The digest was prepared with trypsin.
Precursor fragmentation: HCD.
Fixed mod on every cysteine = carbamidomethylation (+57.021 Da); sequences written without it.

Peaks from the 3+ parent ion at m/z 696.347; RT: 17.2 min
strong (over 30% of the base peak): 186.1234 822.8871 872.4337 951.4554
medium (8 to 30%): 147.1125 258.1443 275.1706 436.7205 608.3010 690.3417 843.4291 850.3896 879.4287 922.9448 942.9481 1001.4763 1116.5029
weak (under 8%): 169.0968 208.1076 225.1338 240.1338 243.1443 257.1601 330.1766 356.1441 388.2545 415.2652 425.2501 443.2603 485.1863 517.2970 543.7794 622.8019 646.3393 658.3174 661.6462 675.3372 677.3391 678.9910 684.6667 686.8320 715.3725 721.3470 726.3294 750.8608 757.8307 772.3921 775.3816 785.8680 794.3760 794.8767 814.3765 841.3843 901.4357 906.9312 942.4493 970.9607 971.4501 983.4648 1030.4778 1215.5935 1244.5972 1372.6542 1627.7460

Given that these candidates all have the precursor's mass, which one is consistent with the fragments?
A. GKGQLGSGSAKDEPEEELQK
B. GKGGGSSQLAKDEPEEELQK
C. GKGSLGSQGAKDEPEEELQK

Option C.

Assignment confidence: 0.99
Ion assignments: 147.1125 -> y1, 275.1706 -> y2, 388.2545 -> y3, 517.2970 -> y4, 646.3393 -> y5, 775.3816 -> y6, 872.4337 -> y7, 436.7205 -> y7²⁺, 1001.4763 -> y8, 1116.5029 -> y9, 1244.5972 -> y10, 622.8019 -> y10²⁺, 658.3174 -> y11²⁺, 1372.6542 -> y12, 686.8320 -> y12²⁺, 750.8608 -> y13²⁺, 794.3760 -> y14²⁺, 822.8871 -> y15²⁺, 879.4287 -> y16²⁺, 922.9448 -> y17²⁺, 951.4554 -> y18²⁺, 677.3391 -> y19³⁺, 186.1234 -> b2, 243.1443 -> b3, 330.1766 -> b4, 443.2603 -> b5, 715.3725 -> b8, 772.3921 -> b9, 843.4291 -> b10, 543.7794 -> b12²⁺, 1215.5935 -> b13, 608.3010 -> b13²⁺, 721.3470 -> b15²⁺, 785.8680 -> b16²⁺, 850.3896 -> b17²⁺, 906.9312 -> b18²⁺, 970.9607 -> b19²⁺, 257.1601 -> y2-H2O, 258.1443 -> y2-NH3, 983.4648 -> y8-H2O, 1627.7460 -> y15-NH3, 814.3765 -> y15-NH3²⁺, 942.4493 -> y18-H2O²⁺, 942.9481 -> y18-NH3²⁺, 169.0968 -> b2-NH3, 225.1338 -> b3-H2O, 425.2501 -> b5-H2O, 841.3843 -> b17-H2O²⁺, 415.2652 -> a5, 690.3417 -> precursor-H2O³⁺, 356.1441 -> int. EPE, 485.1863 -> int. EPEE, 726.3294 -> int. PEEELQ, 794.8767 -> y14²⁺ 13C